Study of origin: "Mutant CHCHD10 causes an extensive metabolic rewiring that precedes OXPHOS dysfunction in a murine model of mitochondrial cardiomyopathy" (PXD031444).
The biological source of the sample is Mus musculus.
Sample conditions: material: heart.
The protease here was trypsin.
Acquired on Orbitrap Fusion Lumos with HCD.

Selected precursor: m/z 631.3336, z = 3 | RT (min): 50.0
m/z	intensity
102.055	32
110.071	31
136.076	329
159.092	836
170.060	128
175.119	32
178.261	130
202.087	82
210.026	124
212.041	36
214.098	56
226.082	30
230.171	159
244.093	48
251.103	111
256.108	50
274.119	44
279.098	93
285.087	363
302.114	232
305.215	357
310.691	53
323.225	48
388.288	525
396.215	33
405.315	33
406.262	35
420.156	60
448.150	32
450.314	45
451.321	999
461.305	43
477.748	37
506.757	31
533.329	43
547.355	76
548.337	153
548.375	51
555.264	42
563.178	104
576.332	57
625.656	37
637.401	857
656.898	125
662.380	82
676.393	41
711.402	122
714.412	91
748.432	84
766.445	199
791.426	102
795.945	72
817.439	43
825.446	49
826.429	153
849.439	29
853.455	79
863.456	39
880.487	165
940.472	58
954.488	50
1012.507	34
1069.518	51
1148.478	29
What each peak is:
- y1, 451.321
- y2, 637.401
- y3, 766.445
- y4, 880.487
- y5 2+, 656.898
- y6 2+, 714.412
- y7 2+, 795.945
- y8 2+, 853.455
- b2, 302.114
- b5, 1012.507
- b5 2+, 506.757
- y2-NH3 2+, 310.691
- y3-H2O, 748.432
- y4-NH3, 863.456
- b6-NH3 2+, 555.264
- a2, 274.119
- parent-NH3 3+, 625.656
- internal NE-H2O, 226.082
- internal NE, 244.093
- internal DY-CO, 251.103
- internal DY, 279.098
- internal K(+304.21)N, 547.355
- internal DK(+304.21), 548.337
- internal DK(+304.21)N, 662.380
- internal K(+304.21)NE, 676.393
- internal YDK(+304.21), 711.402
- internal DK(+304.21)NE, 791.426
- internal YDK(+304.21)N, 825.446
- internal DYDK(+304.21), 826.429
- Imm-E, 102.055
- Imm-Y, 136.076
- Imm-W, 159.092
- intact tag, 305.215
Suggested sequence: WDYDK(+304.21)NEWK(+304.21) - 0.99
Elemental formula: C76[13C]14H128N16[15N]4O24
Monoisotopic mass: 1890.9761 Da
Matched intensity: 69%
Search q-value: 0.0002
From protein: Cytochrome c oxidase subunit 4 isoform 1, mitochondrial (Cox4i1, P19783)
Organism: Mus musculus